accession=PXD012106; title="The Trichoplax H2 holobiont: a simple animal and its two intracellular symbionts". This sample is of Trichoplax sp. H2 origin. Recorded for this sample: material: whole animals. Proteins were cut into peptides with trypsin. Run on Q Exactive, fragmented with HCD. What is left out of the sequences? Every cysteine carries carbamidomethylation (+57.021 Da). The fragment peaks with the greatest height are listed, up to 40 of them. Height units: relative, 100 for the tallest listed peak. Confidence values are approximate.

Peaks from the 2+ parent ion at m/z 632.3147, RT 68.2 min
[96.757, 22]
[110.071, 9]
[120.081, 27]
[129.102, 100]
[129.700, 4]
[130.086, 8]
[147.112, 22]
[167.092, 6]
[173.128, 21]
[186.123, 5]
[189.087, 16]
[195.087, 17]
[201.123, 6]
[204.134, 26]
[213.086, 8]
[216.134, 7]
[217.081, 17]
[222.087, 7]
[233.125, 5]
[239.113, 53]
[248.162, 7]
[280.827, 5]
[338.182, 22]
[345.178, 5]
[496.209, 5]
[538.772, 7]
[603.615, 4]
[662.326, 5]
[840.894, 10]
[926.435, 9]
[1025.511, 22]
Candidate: THVYTADDITK
Match probability: 99%
Modifications: none
Chemical formula: C55H86N14O20
Theoretical neutral mass: 1262.6143 Da
Explained intensity: 53%
Cleavages seen: 5 of 10
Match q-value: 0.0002
Protein: Beta-hexosaminidase (TRIADDRAFT_30868, B3S8D4)
Precursor neutral mass: 1262.615 Da
Residues the ladder does not order: T1-H2, Y4-T5, A6-I9
Peaks accounted for:
110.07 H immonium
129.10 y1-H2O
130.09 y1-NH3
147.11 y1
239.11 b2
248.16 y2
338.18 b3
662.33 y6
926.44 y8
1025.51 y9